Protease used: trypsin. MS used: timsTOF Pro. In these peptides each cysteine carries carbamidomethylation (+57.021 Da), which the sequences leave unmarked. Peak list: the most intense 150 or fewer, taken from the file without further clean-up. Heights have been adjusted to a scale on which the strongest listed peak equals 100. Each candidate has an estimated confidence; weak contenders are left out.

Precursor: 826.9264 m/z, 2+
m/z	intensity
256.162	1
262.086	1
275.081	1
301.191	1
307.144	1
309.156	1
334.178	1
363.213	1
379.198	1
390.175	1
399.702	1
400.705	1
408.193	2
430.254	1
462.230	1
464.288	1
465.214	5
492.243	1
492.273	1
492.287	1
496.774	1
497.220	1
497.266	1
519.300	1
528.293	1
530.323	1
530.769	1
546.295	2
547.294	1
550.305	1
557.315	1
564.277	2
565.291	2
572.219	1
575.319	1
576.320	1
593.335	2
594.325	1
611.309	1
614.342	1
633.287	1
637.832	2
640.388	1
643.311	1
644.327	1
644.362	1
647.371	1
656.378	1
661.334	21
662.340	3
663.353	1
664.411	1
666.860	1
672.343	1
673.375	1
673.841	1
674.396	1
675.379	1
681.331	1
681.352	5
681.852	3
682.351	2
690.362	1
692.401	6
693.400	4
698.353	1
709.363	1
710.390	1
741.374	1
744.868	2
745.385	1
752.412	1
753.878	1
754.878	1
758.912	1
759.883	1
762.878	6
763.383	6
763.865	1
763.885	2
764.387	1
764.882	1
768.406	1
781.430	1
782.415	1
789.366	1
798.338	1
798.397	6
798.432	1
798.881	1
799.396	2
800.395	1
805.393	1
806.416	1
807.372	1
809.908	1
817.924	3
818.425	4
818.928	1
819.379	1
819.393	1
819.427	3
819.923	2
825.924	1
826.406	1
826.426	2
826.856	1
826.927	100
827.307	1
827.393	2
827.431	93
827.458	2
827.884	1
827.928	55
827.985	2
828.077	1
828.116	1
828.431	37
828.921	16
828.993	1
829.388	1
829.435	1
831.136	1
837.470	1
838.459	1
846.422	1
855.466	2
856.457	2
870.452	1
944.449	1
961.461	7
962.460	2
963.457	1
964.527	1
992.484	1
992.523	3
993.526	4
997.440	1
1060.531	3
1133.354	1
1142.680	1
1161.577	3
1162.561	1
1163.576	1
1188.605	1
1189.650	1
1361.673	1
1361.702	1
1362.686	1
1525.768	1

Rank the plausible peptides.
#1 KYSVTIYHPVGTCK	high

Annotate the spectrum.
826.93 [prec^2+] | 827.43 [prec^2+ isotope] | 827.93 [prec^2+ 2nd isotope] | 661.33 [y6] | 961.46 [y8] | 798.40 [y7] | 692.40 [b6] | 762.88 [y13^2+] | 763.38 [y13^2+ isotope] | 465.21 [y4] | 681.35 [y12^2+] | 818.43 [prec-17^2+] | 693.40 [b6 isotope] | 817.92 [prec-18^2+] | 662.34 [y6 isotope] | 681.85 [y12^2+ isotope] | 992.52 [b8] | 962.46 [y8 isotope] | 799.40 [y7 isotope] | 855.47 [b7] | 763.89 [y13^2+ 2nd isotope] | 564.28 [y5] | 408.19 [y3] | 744.87 [b13-18^2+] | 637.83 [y11^2+] | 682.35 [y12^2+ 2nd isotope] | 672.34 [y12-18^2+] | 818.93 [prec-17^2+ isotope] | 307.14 [y2] | 379.20 [b3] | 675.38 [b6-17] | 753.88 [b13^2+] | 964.53 [a8] | 963.46 [y8 2nd isotope] | 1361.70 [y12] | 674.40 [b6-18] | 262.09 [int TC] | 764.39 [y13^2+ 3rd isotope] | 399.70 [y7^2+] | 800.40 [y7 2nd isotope]

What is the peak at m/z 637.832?
The signal at m/z 637.832 is annotated y11^2+: the last 11 residues (VTIYHPVGTCK), charge 2+.